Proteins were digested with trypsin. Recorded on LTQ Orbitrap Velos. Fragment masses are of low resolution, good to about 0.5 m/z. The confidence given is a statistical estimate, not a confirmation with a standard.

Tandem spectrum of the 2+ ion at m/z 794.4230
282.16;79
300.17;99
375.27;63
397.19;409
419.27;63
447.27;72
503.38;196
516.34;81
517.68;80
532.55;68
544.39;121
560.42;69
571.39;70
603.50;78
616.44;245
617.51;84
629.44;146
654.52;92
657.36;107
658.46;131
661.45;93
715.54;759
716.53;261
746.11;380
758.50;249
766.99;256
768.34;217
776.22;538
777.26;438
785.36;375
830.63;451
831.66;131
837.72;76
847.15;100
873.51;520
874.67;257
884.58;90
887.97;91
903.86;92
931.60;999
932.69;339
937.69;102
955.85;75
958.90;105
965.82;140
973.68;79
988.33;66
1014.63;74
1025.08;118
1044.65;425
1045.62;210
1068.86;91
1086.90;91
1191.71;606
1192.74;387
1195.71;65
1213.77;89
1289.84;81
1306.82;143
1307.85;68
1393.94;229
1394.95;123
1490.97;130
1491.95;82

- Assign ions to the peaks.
  375.27: y3+ +VTR
503.38: y4+ +Q
616.44: y5+ +L
715.54: y6+ +V
830.63: y7+ +D
931.60: y8+ +T
1044.65: y9+ +L
1191.71: y10+ +F
1306.82: y11+ +D
1393.94: y12+ +S
1490.97: y13+ +P
746.11: y13++
282.16: b3+ +PPS
397.19: b4+ +D
544.39: b5+ +F
657.36: b6+ +L
758.50: b7+ +T
873.51: b8+ +D
1213.77: b11+ +VLQ
1289.84: y11-NH3+
1195.71: b11-H2O+
516.34: a5+
629.44: a6+
785.36: precursor-H2O++
617.51: y5+ iso1
716.53: y6+ iso1
831.66: y7+ iso1
874.67: b8+ iso1
932.69: y8+ iso1
1045.62: y9+ iso1
1192.74: y10+ iso1
1307.85: y11+ iso1
1394.95: y12+ iso1
1491.95: y13+ iso1

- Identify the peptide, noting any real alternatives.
  PPSDFLTDVLQVTR 0.99

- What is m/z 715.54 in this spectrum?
  At m/z 715.54 the ion is y6+, which denotes the last 6 residues (VLQVTR), charge 1+.